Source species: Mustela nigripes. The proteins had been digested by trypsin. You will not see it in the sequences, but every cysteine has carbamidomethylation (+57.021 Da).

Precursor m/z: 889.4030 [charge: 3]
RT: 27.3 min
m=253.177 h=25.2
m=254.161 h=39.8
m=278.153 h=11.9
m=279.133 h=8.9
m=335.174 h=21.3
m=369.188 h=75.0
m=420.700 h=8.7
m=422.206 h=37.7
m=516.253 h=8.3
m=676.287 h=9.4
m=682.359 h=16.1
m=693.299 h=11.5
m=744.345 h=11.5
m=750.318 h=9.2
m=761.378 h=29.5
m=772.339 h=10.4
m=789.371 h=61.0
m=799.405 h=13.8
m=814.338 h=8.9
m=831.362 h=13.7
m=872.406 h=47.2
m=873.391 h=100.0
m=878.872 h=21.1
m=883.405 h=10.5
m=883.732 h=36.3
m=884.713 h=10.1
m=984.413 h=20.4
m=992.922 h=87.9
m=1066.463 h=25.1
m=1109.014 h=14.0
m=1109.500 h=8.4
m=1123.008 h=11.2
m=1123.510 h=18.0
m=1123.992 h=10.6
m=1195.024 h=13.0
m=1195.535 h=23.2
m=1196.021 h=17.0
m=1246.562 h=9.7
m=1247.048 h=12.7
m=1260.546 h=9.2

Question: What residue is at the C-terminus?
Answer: Lysine, K.

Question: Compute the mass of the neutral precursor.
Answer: (m/z − 1.00728) × 3 = 2665.187 Da.

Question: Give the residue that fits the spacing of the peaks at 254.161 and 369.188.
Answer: The gap comes to 115.027. The residue that fits is aspartate (D), residue mass 115.027.

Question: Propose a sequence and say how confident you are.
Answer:
* RPDRGEEQCQENQELDFISGMK [0.99]

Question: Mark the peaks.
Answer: 254.161: b2, 278.153: y2, 335.174: y3, 369.188: b3, 420.700: b7++, 422.206: y4, 682.359: y6, 693.299: b11++, 750.318: b12++, 878.872: b14++, 883.405: parent-H2O+++, 883.732: parent-NH3+++, 984.413: b16-NH3++, 992.922: b16++, 1066.463: b17++, 1123.008: b18++, 1123.510: b18++ iso1, 1195.024: b20++, 1195.535: b20++ iso1, 1260.546: b21++

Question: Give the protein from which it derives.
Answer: A-kinase anchor protein 4 (AKAP4, A0A8U0MUB6, Mustela putorius), residues 660 to 681.

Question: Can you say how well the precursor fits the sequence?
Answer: The calculated value is m/z 889.4026, and the resulting error is +0.4 ppm.

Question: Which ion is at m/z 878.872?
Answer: Assignment for m/z 878.872: b14++, i.e. the first 14 residues (RPDRGEEQCQENQE), charge 2+.

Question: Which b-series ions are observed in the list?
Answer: b2, b3, b7, b11, b12, b14, b16, b17, b18, b20 and b21.